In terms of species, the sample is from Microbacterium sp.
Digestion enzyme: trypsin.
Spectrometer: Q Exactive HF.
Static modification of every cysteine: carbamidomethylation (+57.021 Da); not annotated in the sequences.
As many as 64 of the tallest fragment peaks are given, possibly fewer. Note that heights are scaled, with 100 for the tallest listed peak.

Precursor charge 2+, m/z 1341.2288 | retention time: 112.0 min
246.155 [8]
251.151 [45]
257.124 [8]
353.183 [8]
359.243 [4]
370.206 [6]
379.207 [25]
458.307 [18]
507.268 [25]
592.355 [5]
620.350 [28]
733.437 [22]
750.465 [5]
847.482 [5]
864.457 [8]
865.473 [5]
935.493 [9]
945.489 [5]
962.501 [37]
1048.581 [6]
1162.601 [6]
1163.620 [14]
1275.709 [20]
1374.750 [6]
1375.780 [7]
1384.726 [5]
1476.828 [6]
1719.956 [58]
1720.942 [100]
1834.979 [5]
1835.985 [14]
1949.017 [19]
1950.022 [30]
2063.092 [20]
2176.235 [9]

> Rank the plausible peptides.
LHQQLINDPFTVLNLAGAYDVIAR, probability 99%

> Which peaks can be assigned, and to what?
y(2) = 246.155, y(3) = 359.243, y(4) = 458.307, y(8) = 864.457, y(9) = 935.493, y(10) = 1048.581, y(11) = 1162.601, y(12) = 1275.709, y(13) = 1374.750, y(16) = 1719.956, y(17) = 1834.979, y(18) = 1949.017, b(2) = 251.151, b(3) = 379.207, b(4) = 507.268, b(5) = 620.350, b(6) = 733.437, b(7) = 847.482, b(8) = 962.501, b(8)-NH3 = 945.489, b(15)-NH3^2 = 865.473, a(5) = 592.355, int(QQ) = 257.124, int(QQL) = 370.206, y(18) M+1 = 1950.022

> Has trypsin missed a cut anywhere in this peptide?
None were missed.

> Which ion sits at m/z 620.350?
The signal at m/z 620.350 corresponds to b(5), namely the first 5 residues (LHQQL), charge 1+.